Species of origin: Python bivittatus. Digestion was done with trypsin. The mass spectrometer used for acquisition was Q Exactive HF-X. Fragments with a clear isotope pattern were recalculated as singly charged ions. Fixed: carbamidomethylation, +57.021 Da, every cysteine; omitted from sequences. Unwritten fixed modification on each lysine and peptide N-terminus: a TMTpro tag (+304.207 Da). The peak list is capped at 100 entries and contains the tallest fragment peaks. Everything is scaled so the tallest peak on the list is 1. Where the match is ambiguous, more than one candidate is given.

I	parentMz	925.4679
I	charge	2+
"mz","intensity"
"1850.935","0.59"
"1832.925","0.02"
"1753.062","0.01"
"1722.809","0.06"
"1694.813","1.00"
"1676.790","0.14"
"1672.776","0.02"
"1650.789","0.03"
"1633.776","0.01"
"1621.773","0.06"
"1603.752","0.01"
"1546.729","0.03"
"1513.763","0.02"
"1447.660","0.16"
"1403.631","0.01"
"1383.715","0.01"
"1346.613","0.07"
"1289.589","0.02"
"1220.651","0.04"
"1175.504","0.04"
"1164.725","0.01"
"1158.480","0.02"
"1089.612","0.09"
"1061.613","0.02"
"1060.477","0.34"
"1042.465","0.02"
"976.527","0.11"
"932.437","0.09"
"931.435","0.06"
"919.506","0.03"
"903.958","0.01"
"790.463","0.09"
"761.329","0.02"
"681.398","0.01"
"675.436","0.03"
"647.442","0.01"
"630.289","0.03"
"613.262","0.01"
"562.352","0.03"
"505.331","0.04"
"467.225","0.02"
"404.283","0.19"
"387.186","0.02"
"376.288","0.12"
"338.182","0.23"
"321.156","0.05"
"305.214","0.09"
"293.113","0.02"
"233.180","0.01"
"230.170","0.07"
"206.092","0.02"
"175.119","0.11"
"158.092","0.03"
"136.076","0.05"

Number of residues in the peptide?
Residue count: 13.

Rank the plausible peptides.
#1 VTGLDEGLMYEYR [0.99]

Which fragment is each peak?
y1: 175.119
y2: 338.182
y3: 467.225
y4: 630.289
y5: 761.329
y7: 931.435
y8: 1060.477
y9: 1175.504
b1: 404.283
b2: 505.331
b3: 562.352
b4: 675.436
b5: 790.463
b6: 919.506
b7: 976.527
b8: 1089.612
b9: 1220.651
b10: 1383.715
y1-NH3: 158.092
y2-NH3: 321.156
y4-NH3: 613.262
y8-H2O: 1042.465
y9-NH3: 1158.480
a1: 376.288
a4: 647.442
a8: 1061.613
int. YE: 293.113
int. TGLD: 387.186
imm. Y: 136.076
tag ion: 305.214